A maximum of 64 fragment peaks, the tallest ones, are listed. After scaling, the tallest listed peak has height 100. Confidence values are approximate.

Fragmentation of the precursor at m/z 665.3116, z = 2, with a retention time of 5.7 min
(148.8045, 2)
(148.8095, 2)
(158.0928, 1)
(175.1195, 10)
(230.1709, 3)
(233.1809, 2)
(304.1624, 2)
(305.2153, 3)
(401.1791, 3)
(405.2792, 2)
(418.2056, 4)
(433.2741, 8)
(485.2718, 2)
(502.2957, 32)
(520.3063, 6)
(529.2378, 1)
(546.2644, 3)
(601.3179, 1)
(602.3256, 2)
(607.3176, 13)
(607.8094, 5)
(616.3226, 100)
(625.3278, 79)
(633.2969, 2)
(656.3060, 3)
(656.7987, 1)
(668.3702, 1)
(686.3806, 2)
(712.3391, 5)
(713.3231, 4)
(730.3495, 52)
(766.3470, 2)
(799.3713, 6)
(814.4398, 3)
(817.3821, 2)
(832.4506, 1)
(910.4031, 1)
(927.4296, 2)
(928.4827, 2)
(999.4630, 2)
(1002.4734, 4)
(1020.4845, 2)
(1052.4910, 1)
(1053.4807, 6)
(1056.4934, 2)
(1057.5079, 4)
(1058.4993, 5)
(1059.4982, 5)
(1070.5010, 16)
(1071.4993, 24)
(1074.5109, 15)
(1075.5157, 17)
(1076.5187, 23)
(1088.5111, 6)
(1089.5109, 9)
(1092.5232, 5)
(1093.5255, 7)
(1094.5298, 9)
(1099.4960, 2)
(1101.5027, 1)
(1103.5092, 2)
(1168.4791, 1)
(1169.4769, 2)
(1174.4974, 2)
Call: [TMTpro]-QS[Phospho]PSQNER
Posterior probability: 99%
Mods: a TMTpro tag on the N-terminus and phosphorylation on S2
Formula: C44[13C]7H86N15[15N]2O22P
Share of listed intensity explained: 46%
Bonds covered: 7 of 7
Species: Mus musculus
Precursor neutral mass: 1328.609 Da
Order taken from the database: none
Annotated peaks: 158.0928 y1-NH3+, 175.1195 y1+, 304.1624 y2+, 305.2153 cleaved tag, 401.1791 y3-NH3+, 405.2792 a1+, 418.2056 y3+, 433.2741 b1+, 502.2957 b2-H3PO4+, 529.2378 y4-NH3+, 546.2644 y4+, 616.3226 prec-H3PO4++, 633.2969 y5+, 656.3060 prec-H2O++, 656.7987 prec-NH3++, 686.3806 b4-H3PO4+, 712.3391 y6-H2O+, 713.3231 y6-NH3+, 730.3495 y6+, 766.3470 b4-H2O+, 799.3713 y7-H3PO4+, 814.4398 b5-H3PO4+, 928.4827 b6-H3PO4+

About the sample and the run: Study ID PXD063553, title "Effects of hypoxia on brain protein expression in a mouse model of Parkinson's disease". Source organism: Mus musculus. Sample details: strain: C57BL/6J; material: substantia nigra; extract: phosphopeptide enrichment (Fe-NTA); method: TMTpro multiplex, Orbitrap LC-MS/MS; mixed conditions: alpha-synuclein monomer or preformed fibril injection, normoxia (21% oxygen) or hypoxia (11% oxygen). Enzymatic digestion was performed using trypsin. Dissociation method: HCD.